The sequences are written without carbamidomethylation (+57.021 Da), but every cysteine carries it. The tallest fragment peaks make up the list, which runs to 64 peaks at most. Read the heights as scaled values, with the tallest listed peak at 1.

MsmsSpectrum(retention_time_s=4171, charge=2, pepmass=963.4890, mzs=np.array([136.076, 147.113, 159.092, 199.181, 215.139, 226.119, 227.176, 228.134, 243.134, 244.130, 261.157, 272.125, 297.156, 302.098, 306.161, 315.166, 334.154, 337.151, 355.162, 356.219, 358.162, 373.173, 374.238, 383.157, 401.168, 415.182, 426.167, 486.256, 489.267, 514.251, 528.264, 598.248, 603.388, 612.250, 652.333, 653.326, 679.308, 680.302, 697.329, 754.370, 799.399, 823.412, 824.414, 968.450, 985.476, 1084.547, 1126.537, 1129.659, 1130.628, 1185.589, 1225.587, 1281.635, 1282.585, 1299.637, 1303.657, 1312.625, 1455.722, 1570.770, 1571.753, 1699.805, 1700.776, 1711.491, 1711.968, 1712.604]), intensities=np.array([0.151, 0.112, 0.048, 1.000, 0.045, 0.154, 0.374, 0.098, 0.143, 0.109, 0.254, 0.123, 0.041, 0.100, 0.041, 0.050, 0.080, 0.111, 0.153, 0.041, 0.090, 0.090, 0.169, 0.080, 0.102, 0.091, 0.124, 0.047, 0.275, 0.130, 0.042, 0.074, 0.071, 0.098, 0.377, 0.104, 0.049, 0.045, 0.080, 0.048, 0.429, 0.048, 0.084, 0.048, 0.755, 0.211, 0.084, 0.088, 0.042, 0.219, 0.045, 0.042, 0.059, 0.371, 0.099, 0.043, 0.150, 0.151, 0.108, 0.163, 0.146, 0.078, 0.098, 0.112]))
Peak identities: 147.113 y1+, 261.157 y2+, 374.238 y3+, 489.267 y4+, 652.333 y5+, 799.399 y6+, 985.476 y7+, 1084.547 y8+, 1185.589 y9+, 1299.637 y10+, 1455.722 y12+, 1570.770 y13+, 1699.805 y14+, 227.176 b2+, 356.219 b3+, 528.264 b5+, 244.130 y2-NH3+, 968.450 y7-NH3+, 1281.635 y10-H2O+, 824.414 b8-H2O+, 199.181 a2+, 215.139 IE-CO internal, 228.134 LN internal, 243.134 IE internal, 272.125 DGV internal, 297.156 VNT-H2O internal, 302.098 EDG internal, 306.161 WF-CO internal, 315.166 VNT internal, 334.154 WF internal, 358.162 IED internal, 401.168 EDGV internal, 415.182 IEDG internal, 426.167 FYD internal, 612.250 WFYD internal, 136.076 imm. Y, 159.092 imm. W
Best match: IIEDGVNTVWFYDLNK
Reliability: 0.99
Other possibilities: none
Modifications: none; Formula: C90H132N20O27; Calculated mass: 1924.9571 Da; Precursor mass error: +3.3 ppm; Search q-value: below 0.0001; Precursor neutral mass: 1924.963 Da; Order taken from the database: none

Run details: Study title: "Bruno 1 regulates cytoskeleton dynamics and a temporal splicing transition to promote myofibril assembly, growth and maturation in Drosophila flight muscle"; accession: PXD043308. Taxonomy: Drosophila melanogaster. Sample conditions: material: flight muscle. The proteins underwent trypsin digestion. Tandem mass spectra were obtained on Q Exactive HF by means of HCD fragmentation.